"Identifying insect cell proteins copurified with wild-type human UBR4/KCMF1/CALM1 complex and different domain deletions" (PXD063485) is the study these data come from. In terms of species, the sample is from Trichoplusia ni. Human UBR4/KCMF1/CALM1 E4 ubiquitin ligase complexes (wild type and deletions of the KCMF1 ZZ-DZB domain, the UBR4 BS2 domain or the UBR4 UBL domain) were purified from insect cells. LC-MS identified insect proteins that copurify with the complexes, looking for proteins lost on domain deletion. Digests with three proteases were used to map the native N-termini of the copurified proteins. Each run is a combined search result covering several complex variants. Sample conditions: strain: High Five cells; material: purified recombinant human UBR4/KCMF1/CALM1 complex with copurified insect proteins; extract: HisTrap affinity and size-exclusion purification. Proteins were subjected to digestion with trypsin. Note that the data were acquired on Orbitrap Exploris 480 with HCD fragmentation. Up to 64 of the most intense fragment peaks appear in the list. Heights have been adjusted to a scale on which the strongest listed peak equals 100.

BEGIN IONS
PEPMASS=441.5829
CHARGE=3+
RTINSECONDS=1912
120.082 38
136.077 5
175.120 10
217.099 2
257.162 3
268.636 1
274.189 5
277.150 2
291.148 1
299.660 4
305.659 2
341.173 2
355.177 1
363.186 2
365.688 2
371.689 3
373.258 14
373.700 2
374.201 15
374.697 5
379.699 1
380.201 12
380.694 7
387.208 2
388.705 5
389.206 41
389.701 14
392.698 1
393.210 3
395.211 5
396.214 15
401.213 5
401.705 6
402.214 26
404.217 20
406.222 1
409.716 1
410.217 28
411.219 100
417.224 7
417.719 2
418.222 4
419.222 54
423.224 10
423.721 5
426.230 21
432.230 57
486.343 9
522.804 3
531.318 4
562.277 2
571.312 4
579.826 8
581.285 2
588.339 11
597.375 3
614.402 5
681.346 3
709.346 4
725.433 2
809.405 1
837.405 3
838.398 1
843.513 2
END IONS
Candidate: FNRYQQLVVR 0.99
Mods: none
Theoretical neutral mass: 1321.7255 Da
Precursor mass error: +1.0 ppm
Explained intensity: 22%
Bonds covered: 9 of 9
From protein: Eukaryotic translation initiation factor 3 subunit H (LOC113501042, A0A7E5WAY5)
Observed mass: 1321.727 Da
Identified fragments:
immonium F	120.08
y3	373.26
y9^2	588.34
y1	175.12
y4	486.34
y9-17^2	579.83
y2	274.19
immonium Y	136.08
y5	614.40
b5	709.35
y8^2	531.32
b3	418.22
y2-17	257.16
b6	837.41
y5-17	597.38
a5	681.35
y8-17^2	522.80
y6-17	725.43
b4	581.29
int(NRYQ)	562.28
b5^2	355.18
a6	809.41
b4^2	291.15